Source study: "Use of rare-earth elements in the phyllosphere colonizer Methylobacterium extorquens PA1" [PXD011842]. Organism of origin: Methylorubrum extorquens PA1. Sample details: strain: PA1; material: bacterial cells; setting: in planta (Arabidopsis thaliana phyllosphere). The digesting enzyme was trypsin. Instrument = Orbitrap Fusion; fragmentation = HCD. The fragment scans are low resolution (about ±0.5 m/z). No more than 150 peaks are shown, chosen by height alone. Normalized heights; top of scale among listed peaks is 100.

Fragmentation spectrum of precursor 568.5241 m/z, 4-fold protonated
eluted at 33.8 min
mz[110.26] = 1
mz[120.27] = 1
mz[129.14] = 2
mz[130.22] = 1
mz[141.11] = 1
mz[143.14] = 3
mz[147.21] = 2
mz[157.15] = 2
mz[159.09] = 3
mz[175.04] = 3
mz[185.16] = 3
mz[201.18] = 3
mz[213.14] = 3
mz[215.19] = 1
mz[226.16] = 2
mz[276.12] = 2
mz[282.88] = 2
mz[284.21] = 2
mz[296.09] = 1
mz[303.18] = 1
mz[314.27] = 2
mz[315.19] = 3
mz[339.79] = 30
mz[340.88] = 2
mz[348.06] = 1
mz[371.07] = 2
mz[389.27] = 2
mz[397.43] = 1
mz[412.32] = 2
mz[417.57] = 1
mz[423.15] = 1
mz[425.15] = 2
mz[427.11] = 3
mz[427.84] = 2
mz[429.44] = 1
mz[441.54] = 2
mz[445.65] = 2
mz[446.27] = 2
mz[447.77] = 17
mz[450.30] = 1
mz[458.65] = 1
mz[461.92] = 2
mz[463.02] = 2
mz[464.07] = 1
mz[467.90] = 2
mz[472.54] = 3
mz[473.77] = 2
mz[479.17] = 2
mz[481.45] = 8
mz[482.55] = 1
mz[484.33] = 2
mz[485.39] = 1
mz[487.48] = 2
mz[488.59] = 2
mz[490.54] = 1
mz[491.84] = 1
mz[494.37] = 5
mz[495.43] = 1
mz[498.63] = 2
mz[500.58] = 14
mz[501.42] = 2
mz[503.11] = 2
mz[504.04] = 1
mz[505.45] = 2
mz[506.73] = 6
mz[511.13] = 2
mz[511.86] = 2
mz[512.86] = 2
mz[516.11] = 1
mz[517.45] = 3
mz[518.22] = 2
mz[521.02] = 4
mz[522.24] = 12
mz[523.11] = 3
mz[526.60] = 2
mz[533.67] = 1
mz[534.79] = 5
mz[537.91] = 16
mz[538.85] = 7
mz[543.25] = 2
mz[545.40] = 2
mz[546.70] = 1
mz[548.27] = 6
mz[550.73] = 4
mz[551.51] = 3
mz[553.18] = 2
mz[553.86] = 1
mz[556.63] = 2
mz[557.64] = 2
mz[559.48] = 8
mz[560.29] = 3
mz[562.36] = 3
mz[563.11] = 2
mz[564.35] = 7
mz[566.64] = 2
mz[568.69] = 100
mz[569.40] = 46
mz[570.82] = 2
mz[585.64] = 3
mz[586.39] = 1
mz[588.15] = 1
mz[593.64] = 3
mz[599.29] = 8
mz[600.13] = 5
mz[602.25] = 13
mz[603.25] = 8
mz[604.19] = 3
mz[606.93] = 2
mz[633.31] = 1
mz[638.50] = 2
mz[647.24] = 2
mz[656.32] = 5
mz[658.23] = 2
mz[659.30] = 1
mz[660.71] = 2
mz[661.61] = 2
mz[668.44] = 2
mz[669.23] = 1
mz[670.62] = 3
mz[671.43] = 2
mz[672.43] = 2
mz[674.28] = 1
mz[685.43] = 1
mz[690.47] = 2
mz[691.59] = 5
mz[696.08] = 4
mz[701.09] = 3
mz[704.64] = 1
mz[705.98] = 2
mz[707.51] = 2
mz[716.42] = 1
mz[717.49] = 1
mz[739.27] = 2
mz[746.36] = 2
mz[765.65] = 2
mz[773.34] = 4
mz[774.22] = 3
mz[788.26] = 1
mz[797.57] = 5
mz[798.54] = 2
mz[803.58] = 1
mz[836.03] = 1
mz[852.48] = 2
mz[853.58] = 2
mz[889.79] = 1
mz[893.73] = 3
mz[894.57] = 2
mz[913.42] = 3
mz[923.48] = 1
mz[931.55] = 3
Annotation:
m/z 175.04: y1 +R
m/z 494.37: y3 +YR
m/z 339.79: y5++ +LA
m/z 537.91: y9++
m/z 602.25: y10++ +E
m/z 447.77: y11+++ +H
m/z 500.58: y13+++ +GT
m/z 543.25: b5
m/z 658.23: b6 +D
m/z 773.34: b7 +D
m/z 931.55: b9 +GT
m/z 534.79: b10++ +H
m/z 599.29: b11++ +E
m/z 691.59: b13++ +IA
m/z 797.57: b15++ +PD
m/z 548.27: y4-NH3
m/z 913.42: b9-H2O
m/z 159.09: a2
m/z 481.45: y8++ or y12+++
m/z 564.35: p-H2O++++
m/z 495.43: y3 M+1
m/z 659.30: b6 M+1
Proposed peptide: ADAERDDGTHEIAPDLAYRR
Match probability: 99%
Modified residues: none; Molecular formula: C94H147N31O35; Monoisotopic mass: 2270.0676 Da; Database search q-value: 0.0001; Observed mass: 2270.067 Da; Order taken from the database: A1-R5, G8-T9, I12-A13, P14-D15, L16-A17, Y18-R19